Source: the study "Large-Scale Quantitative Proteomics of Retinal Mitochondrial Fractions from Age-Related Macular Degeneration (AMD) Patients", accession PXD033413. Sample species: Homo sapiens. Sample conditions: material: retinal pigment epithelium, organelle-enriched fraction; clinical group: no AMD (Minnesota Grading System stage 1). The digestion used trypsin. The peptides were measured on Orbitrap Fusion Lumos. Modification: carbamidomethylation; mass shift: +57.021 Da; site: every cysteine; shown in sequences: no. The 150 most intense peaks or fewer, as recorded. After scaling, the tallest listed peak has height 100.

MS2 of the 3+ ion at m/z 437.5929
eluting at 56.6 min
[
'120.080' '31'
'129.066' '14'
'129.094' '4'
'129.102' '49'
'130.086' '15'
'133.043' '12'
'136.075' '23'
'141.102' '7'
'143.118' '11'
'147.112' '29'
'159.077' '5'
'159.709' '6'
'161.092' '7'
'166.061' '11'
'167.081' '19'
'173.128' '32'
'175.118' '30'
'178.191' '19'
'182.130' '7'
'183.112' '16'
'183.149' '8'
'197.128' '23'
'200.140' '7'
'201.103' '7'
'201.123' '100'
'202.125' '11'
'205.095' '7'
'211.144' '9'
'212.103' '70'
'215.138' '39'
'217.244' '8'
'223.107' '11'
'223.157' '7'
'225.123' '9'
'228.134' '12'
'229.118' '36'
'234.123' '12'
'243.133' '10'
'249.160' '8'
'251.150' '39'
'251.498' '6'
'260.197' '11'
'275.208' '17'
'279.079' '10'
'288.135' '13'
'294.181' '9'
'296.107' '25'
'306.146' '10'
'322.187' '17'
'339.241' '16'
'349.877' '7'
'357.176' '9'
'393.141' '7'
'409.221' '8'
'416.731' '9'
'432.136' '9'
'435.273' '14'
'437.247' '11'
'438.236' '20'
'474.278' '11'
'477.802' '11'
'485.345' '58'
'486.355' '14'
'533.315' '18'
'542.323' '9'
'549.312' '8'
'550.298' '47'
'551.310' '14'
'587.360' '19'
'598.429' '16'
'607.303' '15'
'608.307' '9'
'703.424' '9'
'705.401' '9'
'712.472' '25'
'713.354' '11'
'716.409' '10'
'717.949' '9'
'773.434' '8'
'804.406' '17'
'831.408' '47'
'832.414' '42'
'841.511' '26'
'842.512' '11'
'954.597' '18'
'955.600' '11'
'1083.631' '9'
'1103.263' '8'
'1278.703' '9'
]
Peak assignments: 147.112 [y1+], 275.208 [y2+], 485.345 [y4+], 598.429 [y5+], 712.472 [y6+], 841.511 [y7+], 954.597 [y8+], 477.802 [y8++], 1083.631 [y9+], 542.323 [y9++], 129.066 [b2+], 228.134 [b3+], 357.176 [b4+], 129.102 [y1-H2O+], 130.086 [y1-NH3+], 533.315 [y9-H2O++], 200.140 [a3+], 339.241 [PLK internal], 842.512 [y7+ isotope], 955.600 [y8+ isotope]
Interpretation: GAVELENLPLKK 99%
Mods: none | Elemental formula: C59H103N15O18 | Precursor mass error: -2.8 ppm | Explained intensity: 25% | Bond coverage: 9 of 11 | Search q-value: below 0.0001 | From protein: Intermembrane lipid transfer protein VPS13D (VPS13D, Q5THJ4) | Taxon: Homo sapiens